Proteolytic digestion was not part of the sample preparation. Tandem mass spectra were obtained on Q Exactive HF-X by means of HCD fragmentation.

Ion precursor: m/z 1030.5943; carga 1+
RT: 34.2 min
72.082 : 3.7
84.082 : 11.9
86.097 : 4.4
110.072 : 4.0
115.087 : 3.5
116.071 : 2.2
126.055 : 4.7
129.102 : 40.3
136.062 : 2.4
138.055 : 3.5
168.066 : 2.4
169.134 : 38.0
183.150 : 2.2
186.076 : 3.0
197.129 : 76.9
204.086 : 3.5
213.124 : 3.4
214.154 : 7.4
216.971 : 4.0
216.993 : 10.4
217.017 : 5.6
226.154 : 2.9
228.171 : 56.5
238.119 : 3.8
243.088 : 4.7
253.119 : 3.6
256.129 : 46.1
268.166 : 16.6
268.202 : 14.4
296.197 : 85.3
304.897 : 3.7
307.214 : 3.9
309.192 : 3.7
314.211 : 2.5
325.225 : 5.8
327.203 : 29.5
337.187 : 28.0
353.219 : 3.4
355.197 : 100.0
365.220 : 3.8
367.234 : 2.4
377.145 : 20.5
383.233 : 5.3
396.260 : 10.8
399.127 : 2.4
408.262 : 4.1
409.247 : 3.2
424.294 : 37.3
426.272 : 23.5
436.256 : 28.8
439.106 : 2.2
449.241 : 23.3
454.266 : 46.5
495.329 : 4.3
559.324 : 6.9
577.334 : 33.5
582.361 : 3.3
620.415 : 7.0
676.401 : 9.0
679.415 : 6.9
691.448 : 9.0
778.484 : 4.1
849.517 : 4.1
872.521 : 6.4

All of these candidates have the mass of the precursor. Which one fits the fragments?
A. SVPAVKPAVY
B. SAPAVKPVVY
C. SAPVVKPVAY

C: SAPVVKPVAY. How many b and y ions does each candidate match? 8 for A, 3 for B and 12 for C.

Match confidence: 99%
Fragment assignments:
72.082,immonium V
84.082,immonium K-NH3
253.119,y2
256.129,b3
268.166,APV internal
296.197,PVV internal
325.225,VKP internal
327.203,a4
355.197,b4
367.234,APVV internal
396.260,KPVA internal
424.294,PVVK internal
426.272,a5
436.256,b5-H2O
449.241,y4
454.266,b5
577.334,y5
582.361,b6
620.415,PVVKPV internal
676.401,y6
679.415,b7
778.484,b8
849.517,b9
872.521,y8